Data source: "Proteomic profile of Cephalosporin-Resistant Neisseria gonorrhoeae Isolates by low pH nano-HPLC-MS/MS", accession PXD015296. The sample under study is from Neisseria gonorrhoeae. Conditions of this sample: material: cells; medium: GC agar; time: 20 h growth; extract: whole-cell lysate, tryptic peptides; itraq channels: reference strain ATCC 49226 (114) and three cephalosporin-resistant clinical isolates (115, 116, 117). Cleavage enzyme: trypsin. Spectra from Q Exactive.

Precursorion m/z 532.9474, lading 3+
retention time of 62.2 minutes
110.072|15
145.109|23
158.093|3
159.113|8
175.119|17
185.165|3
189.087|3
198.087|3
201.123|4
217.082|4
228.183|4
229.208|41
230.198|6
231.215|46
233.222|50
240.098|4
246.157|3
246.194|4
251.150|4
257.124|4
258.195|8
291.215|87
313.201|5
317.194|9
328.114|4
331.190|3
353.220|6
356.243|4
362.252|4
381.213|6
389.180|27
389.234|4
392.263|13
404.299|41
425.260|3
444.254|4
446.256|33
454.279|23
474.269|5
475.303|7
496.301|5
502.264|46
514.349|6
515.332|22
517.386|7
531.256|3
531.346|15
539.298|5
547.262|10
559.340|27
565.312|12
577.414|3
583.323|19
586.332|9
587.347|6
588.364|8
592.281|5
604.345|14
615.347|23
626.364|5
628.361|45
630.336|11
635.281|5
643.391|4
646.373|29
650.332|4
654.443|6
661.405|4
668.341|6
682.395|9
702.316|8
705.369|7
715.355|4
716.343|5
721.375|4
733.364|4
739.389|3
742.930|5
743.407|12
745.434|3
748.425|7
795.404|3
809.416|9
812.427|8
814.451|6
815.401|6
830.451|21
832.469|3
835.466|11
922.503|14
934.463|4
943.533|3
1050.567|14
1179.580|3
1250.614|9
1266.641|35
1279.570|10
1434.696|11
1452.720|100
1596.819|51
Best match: [iTRAQ4plex]-EDLLQSVEM[Oxidation]TK[iTRAQ4plex] - highly likely
PTMs: an iTRAQ 4-plex tag on the N-terminus, oxidation on M9 and an iTRAQ 4-plex tag on K11
Chemical formula: C62[13C]6H117N15[15N]2O24S
Calculated monoisotopic mass: 1595.8320 Da
Precursor mass error: -7.3 ppm
Bonds covered: 8 of 10
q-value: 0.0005
From protein: Biotin carboxylase (accC, A0AAX2TQ28)
Organism: Neisseria gonorrhoeae
Neutral mass: 1595.820 Da
Peak identities:
291.215 y(1)
392.263 y(2)
539.298 y(3)
668.341 y(4)
389.180 b(2)
502.264 b(3)
615.347 b(4)
743.407 b(5)
475.303 y(3)-CH4SO
604.345 y(4)-CH4SO
650.332 y(4)-H2O
812.427 b(6)-H2O
246.157 a(1)
474.269 a(3)
145.109 cleaved tag